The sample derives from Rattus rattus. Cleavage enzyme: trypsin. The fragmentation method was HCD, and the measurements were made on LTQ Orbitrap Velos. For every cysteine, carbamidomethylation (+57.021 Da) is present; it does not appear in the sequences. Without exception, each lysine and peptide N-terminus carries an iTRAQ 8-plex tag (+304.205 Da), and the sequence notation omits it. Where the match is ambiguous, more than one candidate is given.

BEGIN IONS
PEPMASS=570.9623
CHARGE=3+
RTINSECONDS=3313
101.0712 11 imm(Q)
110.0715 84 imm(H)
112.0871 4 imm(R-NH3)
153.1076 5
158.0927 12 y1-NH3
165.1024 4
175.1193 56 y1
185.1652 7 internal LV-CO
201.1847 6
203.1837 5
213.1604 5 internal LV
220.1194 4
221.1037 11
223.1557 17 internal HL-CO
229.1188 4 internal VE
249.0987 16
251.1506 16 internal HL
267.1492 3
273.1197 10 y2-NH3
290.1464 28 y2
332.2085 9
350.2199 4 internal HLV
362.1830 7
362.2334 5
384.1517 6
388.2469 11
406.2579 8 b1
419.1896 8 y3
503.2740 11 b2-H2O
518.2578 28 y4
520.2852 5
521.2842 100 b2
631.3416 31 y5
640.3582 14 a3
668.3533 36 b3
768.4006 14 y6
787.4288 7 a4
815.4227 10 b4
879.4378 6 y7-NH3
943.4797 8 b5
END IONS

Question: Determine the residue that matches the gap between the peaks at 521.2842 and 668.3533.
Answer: Between the peaks lies a gap of 147.0691, matching phenylalanine (F), for which the residue mass is 147.0684.

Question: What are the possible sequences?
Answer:
#1 TDFFQHLVEDR (prob. 0.99)

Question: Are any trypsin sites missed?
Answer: There are none.

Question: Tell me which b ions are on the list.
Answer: b1, b2, b3, b4 and b5.